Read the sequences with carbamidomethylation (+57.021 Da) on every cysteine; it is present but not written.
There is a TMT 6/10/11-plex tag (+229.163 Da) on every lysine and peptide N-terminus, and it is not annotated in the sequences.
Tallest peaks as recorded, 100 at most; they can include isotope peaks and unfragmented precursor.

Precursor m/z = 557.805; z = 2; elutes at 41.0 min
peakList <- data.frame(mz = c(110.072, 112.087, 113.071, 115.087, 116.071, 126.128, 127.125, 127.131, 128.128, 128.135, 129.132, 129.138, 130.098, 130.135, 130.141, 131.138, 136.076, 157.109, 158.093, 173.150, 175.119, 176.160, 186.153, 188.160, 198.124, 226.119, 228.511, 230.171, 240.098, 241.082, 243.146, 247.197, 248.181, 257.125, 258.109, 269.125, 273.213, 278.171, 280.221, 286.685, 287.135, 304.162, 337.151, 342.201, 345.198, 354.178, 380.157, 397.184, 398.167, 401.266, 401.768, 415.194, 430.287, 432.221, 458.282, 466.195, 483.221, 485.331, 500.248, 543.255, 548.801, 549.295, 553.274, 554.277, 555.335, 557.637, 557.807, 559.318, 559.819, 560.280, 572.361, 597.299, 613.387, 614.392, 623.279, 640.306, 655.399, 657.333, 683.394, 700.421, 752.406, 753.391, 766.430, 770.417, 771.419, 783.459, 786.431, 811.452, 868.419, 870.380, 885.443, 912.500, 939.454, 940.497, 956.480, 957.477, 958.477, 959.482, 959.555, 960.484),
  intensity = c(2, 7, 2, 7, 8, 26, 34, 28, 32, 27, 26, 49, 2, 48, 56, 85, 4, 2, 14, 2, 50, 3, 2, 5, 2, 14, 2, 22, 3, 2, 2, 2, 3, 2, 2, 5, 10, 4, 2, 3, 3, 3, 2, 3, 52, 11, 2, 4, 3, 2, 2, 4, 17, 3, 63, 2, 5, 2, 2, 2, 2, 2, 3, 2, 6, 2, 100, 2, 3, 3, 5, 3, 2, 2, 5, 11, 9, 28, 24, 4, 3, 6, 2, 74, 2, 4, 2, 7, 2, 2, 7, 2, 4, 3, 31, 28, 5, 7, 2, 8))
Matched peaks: {"175.119": "y1 +R", "304.162": "y2 +E", "432.221": "y3 +Q", "560.280": "y4 +Q", "657.333": "y5 +P", "770.417": "y6 +L", "345.198": "b1 +D", "458.282": "b2 +L", "555.335": "b3 +P", "683.394": "b4 +Q", "811.452": "b5 +Q", "940.497": "b6 +E", "157.109": "y1-H2O", "158.093": "y1-NH3", "287.135": "y2-NH3", "415.194": "y3-NH3", "543.255": "y4-NH3", "640.306": "y5-NH3", "752.406": "y6-H2O", "753.391": "y6-NH3", "430.287": "a2", "655.399": "a4", "783.459": "a5", "912.500": "a6", "548.801": "precursor-H2O++", "549.295": "precursor-NH3++", "557.807": "precursor++", "198.124": "internal-PQ-CO", "226.119": "internal-PQ", "240.098": "internal-QE-H2O", "257.125": "internal-QQ", "258.109": "internal-QE", "354.178": "internal-PQQ", "483.221": "internal-PQQE", "112.087": "imm. R-NH3", "230.171": "tag ion", "126.128": "tag reporter", "127.125": "tag reporter", "127.131": "tag reporter", "128.128": "tag reporter", "128.135": "tag reporter", "129.132": "tag reporter", "129.138": "tag reporter", "130.135": "tag reporter", "130.141": "tag reporter", "131.138": "tag reporter", "771.419": "y6 iso1"}
First choice: DLPQQER (prob. 99%)
PTMs: only the fixed ones; Monoisotopic mass: 1113.5981 Da; Matched intensity: 81%; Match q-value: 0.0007; Specificity: one end was not made by the enzyme; Order not shown by the fragments: none

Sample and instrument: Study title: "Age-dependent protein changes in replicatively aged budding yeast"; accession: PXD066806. Sample organism: Saccharomyces cerevisiae. Nuclei isolated with a kit, bead-beaten in urea buffer, reduced, alkylated, methanol/chloroform precipitated, trypsin digested, C18 desalted, TMT labelled and pooled; nano C18 LC, 2 h gradient, Q Exactive HF-X, HCD MS2. Sample conditions: strain: BY4743 (diploid); material: isolated nuclei. Digestion was done with trypsin.